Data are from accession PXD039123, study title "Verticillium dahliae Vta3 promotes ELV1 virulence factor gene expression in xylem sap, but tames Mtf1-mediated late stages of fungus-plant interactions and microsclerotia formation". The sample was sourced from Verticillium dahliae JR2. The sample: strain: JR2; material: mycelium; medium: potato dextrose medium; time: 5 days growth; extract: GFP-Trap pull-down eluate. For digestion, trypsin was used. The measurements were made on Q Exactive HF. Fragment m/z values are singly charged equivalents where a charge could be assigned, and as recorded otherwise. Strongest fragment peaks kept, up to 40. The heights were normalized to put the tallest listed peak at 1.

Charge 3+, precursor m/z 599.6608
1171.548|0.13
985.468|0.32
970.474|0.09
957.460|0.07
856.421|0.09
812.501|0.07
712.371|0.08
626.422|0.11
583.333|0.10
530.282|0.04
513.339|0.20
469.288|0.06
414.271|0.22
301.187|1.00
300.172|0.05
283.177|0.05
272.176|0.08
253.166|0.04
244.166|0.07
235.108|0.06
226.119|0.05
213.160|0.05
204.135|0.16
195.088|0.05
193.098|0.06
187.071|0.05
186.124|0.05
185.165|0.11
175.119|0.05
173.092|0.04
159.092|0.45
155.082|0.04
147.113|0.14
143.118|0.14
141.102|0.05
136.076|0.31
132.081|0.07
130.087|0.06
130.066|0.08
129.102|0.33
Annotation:
| m/z | ion |
|---|---|
| 147.113 | y1 |
| 204.135 | y2 |
| 301.187 | y3 |
| 414.271 | y4 |
| 513.339 | y5 |
| 626.422 | y6 |
| 812.501 | y7 |
| 469.288 | b4 |
| 583.333 | b5 |
| 712.371 | b6 |
| 856.421 | b8 |
| 985.468 | b9 |
| 1171.548 | b10 |
| 129.102 | y1-H2O |
| 130.087 | y1-NH3 |
| 186.124 | y2-H2O |
| 283.177 | y3-H2O |
| 253.166 | b2-NH3 |
| 155.082 | int PG |
| 185.165 | int IV-CO |
| 187.071 | int GE |
| 213.160 | int IV |
| 272.176 | int WI-CO |
| 300.172 | int WI |
| 159.092 | Imm-W |
Top hit: LRAQNESGEWIVLPGK
Posterior probability: 0.99
Modified residues: none
Elemental formula: C80H129N23O24
Monoisotopic mass: 1795.9581 Da
Precursor mass error: +1.4 ppm
Bond coverage: 11 of 15
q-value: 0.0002